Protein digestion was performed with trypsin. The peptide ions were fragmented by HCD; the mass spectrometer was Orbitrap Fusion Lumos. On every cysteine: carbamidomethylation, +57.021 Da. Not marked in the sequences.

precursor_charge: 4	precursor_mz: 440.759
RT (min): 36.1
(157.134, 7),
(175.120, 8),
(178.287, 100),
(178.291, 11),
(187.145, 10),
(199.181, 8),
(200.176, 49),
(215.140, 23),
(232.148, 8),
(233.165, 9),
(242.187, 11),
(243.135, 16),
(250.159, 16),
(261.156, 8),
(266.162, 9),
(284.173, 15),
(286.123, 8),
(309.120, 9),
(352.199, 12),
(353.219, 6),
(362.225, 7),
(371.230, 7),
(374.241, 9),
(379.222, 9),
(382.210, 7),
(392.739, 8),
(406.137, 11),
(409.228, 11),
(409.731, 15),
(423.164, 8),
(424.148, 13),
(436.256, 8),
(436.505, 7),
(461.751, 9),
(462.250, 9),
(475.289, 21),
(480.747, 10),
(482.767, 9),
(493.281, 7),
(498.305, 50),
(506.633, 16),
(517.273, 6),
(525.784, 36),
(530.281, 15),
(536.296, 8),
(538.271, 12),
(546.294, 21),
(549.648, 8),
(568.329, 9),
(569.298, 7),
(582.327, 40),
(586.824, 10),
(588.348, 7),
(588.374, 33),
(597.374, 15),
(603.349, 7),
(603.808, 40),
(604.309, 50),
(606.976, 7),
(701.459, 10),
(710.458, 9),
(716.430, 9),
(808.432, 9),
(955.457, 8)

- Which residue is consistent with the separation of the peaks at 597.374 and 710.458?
  Observed difference: 113.084. Matching residue: leucine or isoleucine (L/I). Residue mass: 113.084.

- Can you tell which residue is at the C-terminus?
  Lysine, K.

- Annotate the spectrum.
  y2+ +HK: 284.173
y4+ +TI: 498.305
y5+ +V: 597.374
y6+ +I: 710.458
y13+++: 506.633
y14+++ +E: 549.648
b2+ +LE: 243.135
b8++: 461.751
b9++ +Q: 525.784
b10++ +I: 582.327
y2-H2O+: 266.162
b9-NH3++: 517.273
a2+: 215.140
p-H2O++++: 436.256
p-NH3++++: 436.505
int TIH: 352.199
b8++ 13C: 462.250

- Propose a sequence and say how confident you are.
  LESDKHLVQIVTIHK [99%]

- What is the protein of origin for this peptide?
  RecBCD enzyme subunit RecB (recB, P08394), residues 729 to 743.

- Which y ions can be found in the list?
  y2, y4, y5, y6, y13 and y14.

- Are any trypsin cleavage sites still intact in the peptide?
  The chain stayed uncut after K5, which makes 1.